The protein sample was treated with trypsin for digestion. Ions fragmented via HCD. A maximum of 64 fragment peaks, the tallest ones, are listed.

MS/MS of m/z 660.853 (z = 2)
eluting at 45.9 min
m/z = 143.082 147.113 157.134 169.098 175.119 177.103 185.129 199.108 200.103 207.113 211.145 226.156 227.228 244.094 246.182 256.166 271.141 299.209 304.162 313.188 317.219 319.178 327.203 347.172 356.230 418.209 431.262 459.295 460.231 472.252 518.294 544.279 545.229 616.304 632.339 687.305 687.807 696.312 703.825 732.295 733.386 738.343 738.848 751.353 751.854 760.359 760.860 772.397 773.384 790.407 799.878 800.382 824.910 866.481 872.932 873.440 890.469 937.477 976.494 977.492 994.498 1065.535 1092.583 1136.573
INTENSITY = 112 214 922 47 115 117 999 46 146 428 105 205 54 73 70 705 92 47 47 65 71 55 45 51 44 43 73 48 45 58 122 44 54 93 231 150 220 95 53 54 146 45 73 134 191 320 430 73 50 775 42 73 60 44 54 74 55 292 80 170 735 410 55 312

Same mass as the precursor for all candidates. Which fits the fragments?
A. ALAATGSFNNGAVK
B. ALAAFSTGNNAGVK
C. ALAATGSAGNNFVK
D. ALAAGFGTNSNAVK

Candidate D.

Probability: 99%
What each peak is: 185.129 is b2 | 157.134 is a2 | 790.407 is y8 | 994.498 is y10 | 256.166 is b3 | 1065.535 is y11 | 1136.573 is y12 | 937.477 is y9 | 632.339 is y6 | 147.113 is y1 | 733.386 is y7 | 200.103 is int(AAG) | 518.294 is y5 | 143.082 is int(AA) | 976.494 is y10-H2O | 431.262 is y4 | 772.397 is y8-H2O | 317.219 is y3 | 246.182 is y2 | 313.188 is int(LAAG) | 347.172 is int(AAGF) | 773.384 is y8-NH3 | 299.209 is y3-H2O | 327.203 is b4